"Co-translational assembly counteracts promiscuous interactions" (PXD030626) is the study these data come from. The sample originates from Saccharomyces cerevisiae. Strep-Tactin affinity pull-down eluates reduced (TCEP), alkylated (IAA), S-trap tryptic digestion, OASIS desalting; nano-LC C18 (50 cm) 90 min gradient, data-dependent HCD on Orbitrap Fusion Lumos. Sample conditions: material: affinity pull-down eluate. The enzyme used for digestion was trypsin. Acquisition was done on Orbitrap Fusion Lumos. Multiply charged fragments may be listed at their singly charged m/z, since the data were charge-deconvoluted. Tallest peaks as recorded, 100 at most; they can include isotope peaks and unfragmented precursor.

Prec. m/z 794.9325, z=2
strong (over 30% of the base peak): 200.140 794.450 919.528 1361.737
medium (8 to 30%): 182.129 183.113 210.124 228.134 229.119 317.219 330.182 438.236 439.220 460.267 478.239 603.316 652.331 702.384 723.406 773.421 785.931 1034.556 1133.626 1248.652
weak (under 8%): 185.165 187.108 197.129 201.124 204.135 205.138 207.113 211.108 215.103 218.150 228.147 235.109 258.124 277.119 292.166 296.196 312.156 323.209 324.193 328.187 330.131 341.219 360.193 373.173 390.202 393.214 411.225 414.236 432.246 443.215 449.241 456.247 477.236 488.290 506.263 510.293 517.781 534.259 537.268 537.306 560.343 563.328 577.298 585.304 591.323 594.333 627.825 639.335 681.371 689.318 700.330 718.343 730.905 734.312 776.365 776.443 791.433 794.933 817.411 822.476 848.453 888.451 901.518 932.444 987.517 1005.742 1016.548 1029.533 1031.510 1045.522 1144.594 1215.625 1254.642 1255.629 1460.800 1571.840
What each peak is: y2 (218.150), y3 (317.219), y4 (432.246), y5 (560.343), y6 (723.406), y7 (822.476), y8 (919.528), y8 2+ (460.267), y9 (1034.556), y9 2+ (517.781), y10 (1133.626), y11 (1248.652), y12 (1361.737), y12 2+ (681.371), y13 (1460.800), y13 2+ (730.905), b2 (228.134), b3 (341.219), b4 (456.247), b9 (1029.533), y2-NH3 (201.124), y4-H2O (414.236), y8-H2O (901.518), y9-H2O (1016.548), b2-H2O (210.124), b2-NH3 (211.108), b3-H2O (323.209), b3-NH3 (324.193), b4-H2O (438.236), b4-NH3 (439.220), b5-H2O (537.306), b6-H2O (652.331), b8-H2O (848.453), b11-H2O (1254.642), b11-NH3 (1255.629), b11-H2O 2+ (627.825), a2 (200.140), precursor-H2O 2+ (785.931), precursor 2+ (794.933), DV-CO internal (187.108), PV internal (197.129), DV internal (215.103), LD internal (229.119), YK internal (292.166), VDP internal (312.156), VLD internal (328.187), DVD internal (330.131), PVY internal (360.193), VDPV internal (411.225), LDVD internal (443.215), PVYK internal (488.290), VYKD internal (506.263), PVYKD internal (603.316), PVYKDV internal (702.384)
Call: QVLDVDPVYKDVAK (99%)
Intensity explained: 63% | Bonds covered: 12 of 13 | Source protein: Fatty acid synthase subunit alpha (FAS2, P19097) | Location: 482-495 | Species: Saccharomyces cerevisiae